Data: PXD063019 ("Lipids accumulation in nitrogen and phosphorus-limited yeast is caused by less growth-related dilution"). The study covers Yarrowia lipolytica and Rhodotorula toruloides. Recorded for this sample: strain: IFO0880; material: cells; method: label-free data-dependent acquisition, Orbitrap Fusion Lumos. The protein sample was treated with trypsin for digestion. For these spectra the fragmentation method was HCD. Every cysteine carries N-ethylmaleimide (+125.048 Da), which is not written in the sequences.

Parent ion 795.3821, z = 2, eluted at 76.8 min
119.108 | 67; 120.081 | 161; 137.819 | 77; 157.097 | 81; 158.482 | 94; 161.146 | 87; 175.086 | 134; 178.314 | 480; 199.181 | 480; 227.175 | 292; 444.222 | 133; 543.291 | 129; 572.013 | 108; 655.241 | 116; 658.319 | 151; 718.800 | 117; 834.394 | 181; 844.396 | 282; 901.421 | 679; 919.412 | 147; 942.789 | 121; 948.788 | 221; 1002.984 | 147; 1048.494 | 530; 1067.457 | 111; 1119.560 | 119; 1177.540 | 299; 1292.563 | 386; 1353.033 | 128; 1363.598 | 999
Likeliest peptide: ILADEFGWDVT(-18.01)DAR [low]; else ILADEFGWDVTD(-18.01)AR [very low]
Precursor neutral mass: 1588.750 Da
Fragment annotation, assuming the first:
- y4, 444.222
- y5, 543.291
- y6, 658.319
- y7, 844.396
- y8, 901.421
- y9, 1048.494
- y10, 1177.540
- y11, 1292.563
- y12, 1363.598
- b2, 227.175
- a2, 199.181
- immonium F, 120.081